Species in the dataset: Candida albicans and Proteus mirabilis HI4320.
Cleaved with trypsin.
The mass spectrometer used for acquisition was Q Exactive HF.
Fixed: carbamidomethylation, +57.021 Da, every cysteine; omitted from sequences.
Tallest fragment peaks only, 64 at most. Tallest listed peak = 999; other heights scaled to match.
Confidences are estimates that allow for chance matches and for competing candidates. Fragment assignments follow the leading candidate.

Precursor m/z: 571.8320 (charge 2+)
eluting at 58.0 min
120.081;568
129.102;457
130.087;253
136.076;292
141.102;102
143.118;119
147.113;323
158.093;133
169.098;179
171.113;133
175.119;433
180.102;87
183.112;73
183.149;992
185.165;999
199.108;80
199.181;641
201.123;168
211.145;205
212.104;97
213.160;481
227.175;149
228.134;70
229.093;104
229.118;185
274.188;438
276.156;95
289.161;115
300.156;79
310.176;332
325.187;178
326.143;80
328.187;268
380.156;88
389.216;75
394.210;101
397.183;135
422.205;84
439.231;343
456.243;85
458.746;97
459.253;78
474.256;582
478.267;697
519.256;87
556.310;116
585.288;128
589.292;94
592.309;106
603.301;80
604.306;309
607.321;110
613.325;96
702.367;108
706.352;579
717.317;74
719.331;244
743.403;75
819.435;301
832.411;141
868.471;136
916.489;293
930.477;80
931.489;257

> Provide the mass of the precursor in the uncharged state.
With 1.00728 as the proton mass, (m/z − 1.00728) × 2 = 1141.649 Da.

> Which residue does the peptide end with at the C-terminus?
Lysine [K].

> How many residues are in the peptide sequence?
10 residues.

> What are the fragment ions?
147.113 y1, 310.176 y2, 478.267 y4, 592.309 y5, 706.352 y6, 819.435 y7, 916.489 y8, 458.746 y8++, 227.175 b2, 129.102 y1-H2O, 130.087 y1-NH3, 199.181 a2, 325.187 int(PIN), 326.143 int(NNP), 397.183 int(NNPA), 439.231 int(PINN), 607.321 int(PINNPA), 136.076 Y immonium

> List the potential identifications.
* LLPINNPAYK: 99%
Probably co-isolated: LVDIVEPTEK, charge 2, m/z 571.82; its peaks: 213.160 b2, 276.156 y2, 328.187 b3, 474.256 y4, 603.301 y5, 702.367 y6, 930.477 y8